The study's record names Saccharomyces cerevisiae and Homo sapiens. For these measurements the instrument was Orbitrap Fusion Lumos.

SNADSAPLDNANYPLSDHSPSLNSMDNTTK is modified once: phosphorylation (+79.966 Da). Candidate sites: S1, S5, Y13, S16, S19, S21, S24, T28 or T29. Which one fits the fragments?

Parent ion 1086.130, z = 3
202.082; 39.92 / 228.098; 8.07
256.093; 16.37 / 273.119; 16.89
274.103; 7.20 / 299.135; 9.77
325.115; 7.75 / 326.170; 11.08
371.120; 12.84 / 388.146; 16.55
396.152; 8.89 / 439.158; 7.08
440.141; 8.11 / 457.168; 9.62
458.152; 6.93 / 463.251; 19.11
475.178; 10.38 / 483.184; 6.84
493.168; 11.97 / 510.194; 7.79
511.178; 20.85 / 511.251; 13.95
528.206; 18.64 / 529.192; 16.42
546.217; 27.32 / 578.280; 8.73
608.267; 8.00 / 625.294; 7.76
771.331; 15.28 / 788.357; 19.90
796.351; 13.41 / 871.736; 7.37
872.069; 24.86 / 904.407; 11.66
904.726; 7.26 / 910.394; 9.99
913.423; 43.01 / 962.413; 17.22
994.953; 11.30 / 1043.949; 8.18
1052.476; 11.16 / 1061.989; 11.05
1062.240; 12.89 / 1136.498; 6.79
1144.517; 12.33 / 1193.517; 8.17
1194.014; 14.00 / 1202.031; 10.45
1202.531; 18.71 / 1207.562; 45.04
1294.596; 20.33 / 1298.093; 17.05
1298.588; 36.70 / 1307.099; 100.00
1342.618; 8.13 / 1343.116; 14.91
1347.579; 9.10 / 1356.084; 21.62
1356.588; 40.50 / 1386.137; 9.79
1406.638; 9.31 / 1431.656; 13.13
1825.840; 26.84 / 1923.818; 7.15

Modification site S16, peptide SNADSAPLDNANYPLS(+79.97)DHSPSLNSMDNTTK. Agreement with y17^2 at 962.413 and y17 at 1923.818 is found for S16 but not for Y13. S16, not S19, is consistent with y12 at 1294.596 and y13 at 1431.656. Ion(s) y11 at 1207.562, y12 at 1294.596 and y13 at 1431.656: match for S16, no match for S21.

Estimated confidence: 0.95
Peak annotations: 463.251 y4 | 578.280 y5 | 796.351 y7 | 910.394 y8 | 1207.562 y11 | 1294.596 y12 | 1431.656 y13 | 1923.818 y17 | 962.413 y17^2 | 1043.949 y18^2 | 1356.084 y24^2 | 202.082 b2 | 273.119 b3 | 388.146 b4 | 475.178 b5 | 546.217 b6 | 1825.840 y17-H3PO4 | 913.423 y17-H3PO4^2 | 994.953 y18-H3PO4^2 | 1144.517 y21-H3PO4^2 | 1202.031 y22-H3PO4^2 | 1307.099 y24-H3PO4^2 | 1347.579 y24-NH3^2 | 1342.618 y25-H3PO4^2 | 1386.137 y26-H3PO4^2 | 256.093 b3-NH3 | 371.120 b4-NH3 | 457.168 b5-H2O | 458.152 b5-NH3 | 528.206 b6-H2O | 529.192 b6-NH3 | 274.103 int(ADS) | 326.170 int(PLD) | 493.168 int(PLS(+79.97)D) | 511.251 int(PLDNA) | 625.294 int(PLDNAN) | 1202.531 y22-H3PO4^2+i | 1343.116 y25-H3PO4^2+i | 1356.588 y24^2+i